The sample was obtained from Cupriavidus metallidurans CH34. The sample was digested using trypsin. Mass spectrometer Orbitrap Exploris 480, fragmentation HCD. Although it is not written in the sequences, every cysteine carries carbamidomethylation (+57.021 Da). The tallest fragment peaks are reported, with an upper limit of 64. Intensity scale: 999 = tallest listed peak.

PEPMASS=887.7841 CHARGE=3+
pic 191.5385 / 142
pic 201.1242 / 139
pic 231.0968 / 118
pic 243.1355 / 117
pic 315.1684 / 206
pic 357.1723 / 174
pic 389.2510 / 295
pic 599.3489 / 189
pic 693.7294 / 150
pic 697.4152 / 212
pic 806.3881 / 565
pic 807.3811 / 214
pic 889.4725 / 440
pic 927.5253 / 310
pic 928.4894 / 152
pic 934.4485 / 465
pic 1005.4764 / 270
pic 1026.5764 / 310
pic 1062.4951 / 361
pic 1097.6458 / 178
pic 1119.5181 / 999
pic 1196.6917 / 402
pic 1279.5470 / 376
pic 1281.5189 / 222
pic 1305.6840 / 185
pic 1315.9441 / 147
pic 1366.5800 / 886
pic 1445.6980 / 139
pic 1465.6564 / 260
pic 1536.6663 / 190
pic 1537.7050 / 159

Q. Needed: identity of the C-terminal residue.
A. That is arginine (R).

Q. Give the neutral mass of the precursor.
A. The value is 2660.330 Da, the product of (m/z − 1.00728) and 3.

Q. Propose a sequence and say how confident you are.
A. LKEAGVVTEVVAVSCGGAQCQETLR - 99%

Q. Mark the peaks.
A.
m/z 1119.5181: y10+
m/z 1366.5800: y12+
m/z 806.3881: y6+
m/z 934.4485: y7+
m/z 1196.6917: b12+
m/z 1279.5470: y11+
m/z 1062.4951: y9+
m/z 927.5253: b9+
m/z 1026.5764: b10+
m/z 389.2510: y3+
m/z 1005.4764: y8+
m/z 1465.6564: y13+
m/z 697.4152: b7+
m/z 315.1684: y5-NH3++
m/z 1536.6663: y14+
m/z 928.4894: b19++
m/z 201.1242: int VT
m/z 231.0968: int TE

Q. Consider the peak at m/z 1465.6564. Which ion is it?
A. The m/z 1465.6564 peak is y13+, meaning the last 13 residues (VSCGGAQCQETLR), charge 1+.